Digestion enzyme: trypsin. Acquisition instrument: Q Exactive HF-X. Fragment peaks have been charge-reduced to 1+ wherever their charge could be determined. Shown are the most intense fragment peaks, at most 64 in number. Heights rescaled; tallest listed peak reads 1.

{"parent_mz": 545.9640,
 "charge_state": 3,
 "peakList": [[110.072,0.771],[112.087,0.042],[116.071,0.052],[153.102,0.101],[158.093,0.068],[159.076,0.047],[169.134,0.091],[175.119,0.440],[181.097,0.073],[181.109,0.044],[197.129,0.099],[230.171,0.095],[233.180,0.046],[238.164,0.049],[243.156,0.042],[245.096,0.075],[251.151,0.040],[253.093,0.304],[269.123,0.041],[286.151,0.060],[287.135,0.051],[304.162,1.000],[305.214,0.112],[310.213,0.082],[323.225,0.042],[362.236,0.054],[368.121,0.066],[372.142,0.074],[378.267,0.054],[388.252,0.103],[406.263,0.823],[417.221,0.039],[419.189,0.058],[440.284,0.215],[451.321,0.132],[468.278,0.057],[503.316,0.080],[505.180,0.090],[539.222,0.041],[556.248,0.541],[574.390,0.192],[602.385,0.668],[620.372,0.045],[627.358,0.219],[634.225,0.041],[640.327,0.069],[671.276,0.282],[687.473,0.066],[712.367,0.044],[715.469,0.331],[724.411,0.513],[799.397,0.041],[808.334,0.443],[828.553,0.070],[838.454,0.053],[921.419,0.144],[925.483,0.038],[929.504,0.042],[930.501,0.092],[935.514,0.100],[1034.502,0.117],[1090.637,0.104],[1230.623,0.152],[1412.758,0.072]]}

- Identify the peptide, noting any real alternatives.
  [TMTpro]-TPVLLHDHDER, very strong

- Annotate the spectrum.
  - immonium H, 110.072
- immonium R-NH3, 112.087
- y1-NH3, 158.093
- internal-PV-CO, 169.134
- y1, 175.119
- internal-PV, 197.129
- internal-LH, 251.151
- internal-HD, 253.093
- y2-H2O, 286.151
- y2-NH3, 287.135
- y2, 304.162
- intact tag, 305.214
- internal-PVL, 310.213
- internal-DHD, 368.121
- a1, 378.267
- b1, 406.263
- y3, 419.189
- b2, 503.316
- internal-HDHD, 505.180
- y4-NH3, 539.222
- y4, 556.248
- a3, 574.390
- b3, 602.385
- y5, 671.276
- a4, 687.473
- b4, 715.469
- y6, 808.334
- b5, 828.553
- y7, 921.419
- y8, 1034.502
- y10, 1230.623